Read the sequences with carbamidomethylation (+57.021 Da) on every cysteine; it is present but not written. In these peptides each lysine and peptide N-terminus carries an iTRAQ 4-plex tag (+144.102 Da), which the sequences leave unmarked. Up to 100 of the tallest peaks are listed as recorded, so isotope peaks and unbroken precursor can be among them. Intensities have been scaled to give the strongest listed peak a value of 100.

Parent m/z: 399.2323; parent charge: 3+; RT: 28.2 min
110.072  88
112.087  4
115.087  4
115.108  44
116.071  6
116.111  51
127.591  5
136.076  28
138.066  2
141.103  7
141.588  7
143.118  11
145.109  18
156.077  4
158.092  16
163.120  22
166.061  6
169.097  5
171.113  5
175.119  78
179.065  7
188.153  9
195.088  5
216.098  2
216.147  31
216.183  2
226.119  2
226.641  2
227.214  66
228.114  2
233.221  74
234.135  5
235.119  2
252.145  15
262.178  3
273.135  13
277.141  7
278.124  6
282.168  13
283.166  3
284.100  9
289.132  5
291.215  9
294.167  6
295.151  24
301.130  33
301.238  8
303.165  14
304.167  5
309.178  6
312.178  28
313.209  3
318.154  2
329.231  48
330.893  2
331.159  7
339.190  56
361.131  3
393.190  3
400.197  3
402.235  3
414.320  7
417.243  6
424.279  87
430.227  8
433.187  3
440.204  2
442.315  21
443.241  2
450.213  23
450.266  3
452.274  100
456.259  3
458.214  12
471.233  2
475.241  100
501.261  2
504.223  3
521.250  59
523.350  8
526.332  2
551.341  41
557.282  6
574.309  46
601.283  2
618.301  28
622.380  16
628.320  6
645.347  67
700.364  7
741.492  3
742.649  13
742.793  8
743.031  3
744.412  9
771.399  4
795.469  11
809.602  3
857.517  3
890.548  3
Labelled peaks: 175.12 y1; 312.18 y2; 475.24 y3; 574.31 y4; 645.35 y5; 744.41 y6; 282.17 b1; 141.59 b1^2; 339.19 b2; 452.27 b3; 226.64 b3^2; 551.34 b4; 622.38 b5; 158.09 y1-NH3; 294.17 y2-H2O; 295.15 y2-NH3; 458.21 y3-NH3; 557.28 y4-NH3; 628.32 y5-NH3; 424.28 a3; 523.35 a4; 143.12 internal-GI-CO; 171.11 internal-GI; 273.14 internal-YH-CO; 301.13 internal-YH; 400.20 internal-VYH; 471.23 internal-AVYH; 110.07 imm H; 112.09 imm R-NH3; 136.08 imm Y; 145.11 intact tag; 115.11 tag reporter; 116.11 tag reporter
Candidate peptides:
* HGIVAVYHR 99%
Mods: only the fixed ones; Elemental formula: C52[13C]3H86N17[15N]O12; Theoretical neutral mass: 1194.6744 Da; Precursor mass error: +0.6 ppm; Intensity explained: 61%; Cleavages seen: 8 of 8; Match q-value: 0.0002; Precursor neutral mass: 1194.675 Da; Order not shown by the fragments: none

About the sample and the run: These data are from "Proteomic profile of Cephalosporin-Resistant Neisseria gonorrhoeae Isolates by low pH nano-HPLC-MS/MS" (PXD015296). Sample: Neisseria gonorrhoeae. The study compares the whole-cell proteomes of three extended-spectrum cephalosporin-resistant Neisseria gonorrhoeae clinical isolates with the susceptible reference strain ATCC 49226 to explore resistance mechanisms. All four strains were labelled with iTRAQ 4plex, mixed, and fractionated by high-pH reversed-phase chromatography before low-pH nano-LC-MS/MS. Experimental condition: material: cells; medium: GC agar; time: 20 h growth; extract: whole-cell lysate, tryptic peptides; itraq channels: reference strain ATCC 49226 (114) and three cephalosporin-resistant clinical isolates (115, 116, 117). The protein sample was treated with trypsin for digestion. The data come from Q Exactive.